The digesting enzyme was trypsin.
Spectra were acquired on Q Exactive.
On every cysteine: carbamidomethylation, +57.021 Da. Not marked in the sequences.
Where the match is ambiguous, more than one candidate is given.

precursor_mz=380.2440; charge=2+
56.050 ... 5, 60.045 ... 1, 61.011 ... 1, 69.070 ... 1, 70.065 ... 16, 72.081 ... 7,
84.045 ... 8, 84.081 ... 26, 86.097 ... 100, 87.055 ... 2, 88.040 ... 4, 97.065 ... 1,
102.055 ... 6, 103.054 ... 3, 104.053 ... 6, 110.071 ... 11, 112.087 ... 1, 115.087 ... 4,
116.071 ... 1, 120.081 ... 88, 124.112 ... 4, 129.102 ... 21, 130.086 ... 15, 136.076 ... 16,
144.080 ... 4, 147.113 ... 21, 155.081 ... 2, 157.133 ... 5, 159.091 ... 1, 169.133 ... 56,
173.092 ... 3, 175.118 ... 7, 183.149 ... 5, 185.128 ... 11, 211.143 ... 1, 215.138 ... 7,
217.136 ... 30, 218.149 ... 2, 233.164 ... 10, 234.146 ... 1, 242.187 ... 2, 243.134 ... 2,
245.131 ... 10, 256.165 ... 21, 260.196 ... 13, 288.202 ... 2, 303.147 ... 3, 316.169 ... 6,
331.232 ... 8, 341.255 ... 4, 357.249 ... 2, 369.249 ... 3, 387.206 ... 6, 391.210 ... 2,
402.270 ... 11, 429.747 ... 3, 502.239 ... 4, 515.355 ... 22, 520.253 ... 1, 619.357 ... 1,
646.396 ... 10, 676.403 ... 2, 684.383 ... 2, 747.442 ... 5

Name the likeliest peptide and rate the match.
LMLAALK (confident, 99%)

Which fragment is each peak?
Imm-K-NH3 at 84.081, Imm-L/I at 86.097, Imm-M at 104.053, y1-H2O at 129.102, y1-NH3 at 130.086, y1 at 147.113, a2 at 217.136, y2-H2O at 242.187, b2 at 245.131, internal LAA at 256.165, y2 at 260.196, internal MLA at 316.169, y3 at 331.232, internal LAAL at 369.249, internal MLAA at 387.206, y4 at 402.270, y5 at 515.355, y6 at 646.396

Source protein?
Mitochondrial inner membrane protease ATP23 (MEDL_23764, A0A8S3RN14), residues 90 to 96.

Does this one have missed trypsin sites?
No site was missed.

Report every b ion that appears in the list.
b2.